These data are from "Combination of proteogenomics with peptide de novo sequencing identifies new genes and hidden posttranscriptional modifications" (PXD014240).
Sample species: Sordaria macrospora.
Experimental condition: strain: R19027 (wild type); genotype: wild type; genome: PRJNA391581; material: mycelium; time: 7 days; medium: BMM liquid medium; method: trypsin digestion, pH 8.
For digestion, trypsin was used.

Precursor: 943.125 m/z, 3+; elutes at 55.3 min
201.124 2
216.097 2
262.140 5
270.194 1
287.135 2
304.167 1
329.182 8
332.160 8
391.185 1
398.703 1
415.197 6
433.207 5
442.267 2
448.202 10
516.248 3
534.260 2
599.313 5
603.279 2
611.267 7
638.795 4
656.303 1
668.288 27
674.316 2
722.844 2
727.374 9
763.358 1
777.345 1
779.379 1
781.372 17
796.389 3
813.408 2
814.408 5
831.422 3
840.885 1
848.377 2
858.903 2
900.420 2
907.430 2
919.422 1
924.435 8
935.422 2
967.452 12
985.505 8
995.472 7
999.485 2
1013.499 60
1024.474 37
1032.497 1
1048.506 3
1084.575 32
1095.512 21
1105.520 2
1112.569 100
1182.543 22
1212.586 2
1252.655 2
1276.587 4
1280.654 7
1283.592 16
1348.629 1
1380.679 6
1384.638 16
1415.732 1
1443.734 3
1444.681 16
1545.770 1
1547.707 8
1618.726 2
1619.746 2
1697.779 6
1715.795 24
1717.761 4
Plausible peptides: {"IREAEQSQAVPAYTTSAGWLGYGEDK": "99%"}
Matched intensity: 83%
Source protein: Mandelate racemase/muconate lactonizing enzyme C-terminal domain-containing protein (SMACR_03881, A0A8S8ZP60)
Observed mass: 2826.353 Da
Marked peaks: 1112.57 = b10, 1013.50 = b9, 1024.47 = y9, 1084.58 = a10, 668.29 = y6, 1715.80 = y16, 1182.54 = y11, 1095.51 = y10, 781.37 = y7, 1283.59 = y12, 1384.64 = y13, 967.45 = y8, 448.20 = y4, 727.37 = b6, 332.16 = int PAY, 1547.71 = y14, 985.51 = a9, 1280.65 = b12, 611.27 = y5, 1697.78 = y16-H2O, 415.20 = int QSQA, 599.31 = b5, 262.14 = y2, 814.41 = b7, 433.21 = int PAYT, 1443.73 = b13, 796.39 = b7-H2O, 216.10 = int QS, 287.14 = int SQA, 1618.73 = y15, 534.26 = int PAYTT, 398.70 = b7-H2O++, 1415.73 = a13, 763.36 = y7-H2O, 270.19 = b2, 391.19 = y3, 1348.63 = y25-H2O++